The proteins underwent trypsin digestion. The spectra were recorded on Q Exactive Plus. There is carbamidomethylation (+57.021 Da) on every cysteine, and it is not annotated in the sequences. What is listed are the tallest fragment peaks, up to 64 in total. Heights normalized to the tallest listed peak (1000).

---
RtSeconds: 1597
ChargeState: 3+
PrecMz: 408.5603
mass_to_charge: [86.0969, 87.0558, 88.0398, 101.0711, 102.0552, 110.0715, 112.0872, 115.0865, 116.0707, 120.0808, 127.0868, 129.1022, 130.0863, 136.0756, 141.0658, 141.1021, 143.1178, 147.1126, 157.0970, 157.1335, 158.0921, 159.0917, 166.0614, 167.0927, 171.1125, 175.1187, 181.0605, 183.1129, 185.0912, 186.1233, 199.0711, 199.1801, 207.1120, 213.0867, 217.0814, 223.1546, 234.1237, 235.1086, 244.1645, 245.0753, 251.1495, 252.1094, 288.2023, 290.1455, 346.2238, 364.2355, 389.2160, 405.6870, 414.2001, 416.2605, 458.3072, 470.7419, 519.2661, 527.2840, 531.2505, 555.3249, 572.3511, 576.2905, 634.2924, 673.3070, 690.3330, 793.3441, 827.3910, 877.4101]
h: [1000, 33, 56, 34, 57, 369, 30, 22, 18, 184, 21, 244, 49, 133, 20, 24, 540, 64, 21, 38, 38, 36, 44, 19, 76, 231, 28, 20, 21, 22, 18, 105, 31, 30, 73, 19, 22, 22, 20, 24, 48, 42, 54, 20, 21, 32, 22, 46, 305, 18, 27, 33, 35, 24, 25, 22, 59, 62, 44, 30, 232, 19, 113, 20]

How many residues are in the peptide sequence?
It contains 10 residues.

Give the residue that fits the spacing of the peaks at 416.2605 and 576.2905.
The two peaks differ by 160.0300; this matches cysteine (C) with carbamidomethylation, residue mass 160.0306.

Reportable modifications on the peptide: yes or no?
No modification to report.

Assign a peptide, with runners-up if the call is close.
GLLIHNCQLR
P(correct): 0.99

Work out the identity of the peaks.
y1 = 175.1187, y2 = 288.2023, y3 = 416.2605, y4 = 576.2905, y5 = 690.3330, y6 = 827.3910, y6++ = 414.2001, y7++ = 470.7419, y8++ = 527.2840, b2 = 171.1125, y1-NH3 = 158.0921, y5-NH3 = 673.3070, y6-NH3++ = 405.6870, a2 = 143.1178, internal-IH-CO = 223.1546, internal-IH = 251.1495, internal-HN = 252.1094, internal-LIH = 364.2355, immonium L/I = 86.0969, immonium N = 87.0558, immonium Q = 101.0711, immonium H = 110.0715, immonium R-NH3 = 112.0872

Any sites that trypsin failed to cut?
Missed cleavages: none.